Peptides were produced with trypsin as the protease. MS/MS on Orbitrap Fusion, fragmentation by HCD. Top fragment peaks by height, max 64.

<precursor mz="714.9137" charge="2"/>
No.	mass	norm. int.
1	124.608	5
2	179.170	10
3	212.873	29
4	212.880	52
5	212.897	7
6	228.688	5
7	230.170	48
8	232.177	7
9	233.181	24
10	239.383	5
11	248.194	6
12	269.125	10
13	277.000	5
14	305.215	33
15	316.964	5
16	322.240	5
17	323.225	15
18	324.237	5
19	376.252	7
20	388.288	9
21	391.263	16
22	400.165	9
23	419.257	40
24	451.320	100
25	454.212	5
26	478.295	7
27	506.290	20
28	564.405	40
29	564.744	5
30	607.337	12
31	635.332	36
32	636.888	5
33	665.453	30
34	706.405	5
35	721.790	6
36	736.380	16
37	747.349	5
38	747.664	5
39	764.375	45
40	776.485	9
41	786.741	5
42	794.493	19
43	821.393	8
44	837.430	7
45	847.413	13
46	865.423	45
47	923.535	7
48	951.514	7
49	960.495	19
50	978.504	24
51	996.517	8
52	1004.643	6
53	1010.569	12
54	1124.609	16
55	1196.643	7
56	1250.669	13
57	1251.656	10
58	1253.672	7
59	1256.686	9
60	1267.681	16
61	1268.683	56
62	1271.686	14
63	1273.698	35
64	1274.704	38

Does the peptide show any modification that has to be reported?
Yes - a TMTpro tag on the N-terminus and a TMTpro tag on K7.

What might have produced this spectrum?
1. (+304.21)-NSEETLK(+304.21) (confidence 99%)

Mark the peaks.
[(451.320, "y1"), (564.405, "y2"), (665.453, "y3"), (794.493, "y4"), (923.535, "y5"), (1010.569, "y6"), (419.257, "b1"), (506.290, "b2"), (635.332, "b3"), (764.375, "b4"), (865.423, "b5"), (978.504, "b6"), (776.485, "y4-H2O"), (747.349, "b4-NH3"), (847.413, "b5-H2O"), (960.495, "b6-H2O"), (391.263, "a1"), (478.295, "a2"), (607.337, "a3"), (736.380, "a4"), (837.430, "a5"), (706.405, "p-NH3++"), (305.215, "intact tag")]

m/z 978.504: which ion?
The m/z 978.504 peak is b6, meaning the first 6 residues (NSEETL), charge 1+.

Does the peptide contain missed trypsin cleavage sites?
None.